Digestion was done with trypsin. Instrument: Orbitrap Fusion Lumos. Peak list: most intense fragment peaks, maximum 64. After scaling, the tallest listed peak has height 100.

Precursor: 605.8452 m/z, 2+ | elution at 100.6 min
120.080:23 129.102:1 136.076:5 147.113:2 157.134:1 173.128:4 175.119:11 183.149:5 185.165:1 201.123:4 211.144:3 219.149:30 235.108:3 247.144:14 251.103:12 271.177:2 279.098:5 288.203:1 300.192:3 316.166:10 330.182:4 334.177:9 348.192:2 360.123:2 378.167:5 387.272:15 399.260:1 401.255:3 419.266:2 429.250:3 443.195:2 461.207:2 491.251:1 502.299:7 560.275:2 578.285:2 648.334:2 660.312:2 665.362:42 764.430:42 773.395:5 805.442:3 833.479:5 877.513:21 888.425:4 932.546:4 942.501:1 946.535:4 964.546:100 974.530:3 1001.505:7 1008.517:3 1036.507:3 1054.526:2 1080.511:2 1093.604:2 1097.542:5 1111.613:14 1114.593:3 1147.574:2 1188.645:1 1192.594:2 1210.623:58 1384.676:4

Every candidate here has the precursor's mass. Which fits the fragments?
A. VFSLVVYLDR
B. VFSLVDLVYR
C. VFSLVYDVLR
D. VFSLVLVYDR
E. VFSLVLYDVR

The answer is C, VFSLVYDVLR. For the b and y ions, the match counts are 8 for A, 8 for B, 11 for C, 8 for D and 8 for E.

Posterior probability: 99%
Interpreted peaks:
120.080,immonium F
136.076,immonium Y
173.128,internal SL-CO
175.119,y1
201.123,internal SL
219.149,a2
235.108,internal FS
247.144,b2
251.103,internal YD-CO
271.177,y2-NH3
279.098,internal YD
288.203,y2
300.192,internal SLV
316.166,b3-H2O
330.182,internal FSL-H2O
334.177,b3
348.192,internal FSL
378.167,internal VYD
387.272,y3
429.250,b4-H2O
491.251,internal LVYD
502.299,y4
648.334,y5-NH3
665.362,y5
764.430,y6
877.513,y7
946.535,y8-H2O
964.546,y8
1093.604,y9-H2O
1111.613,y9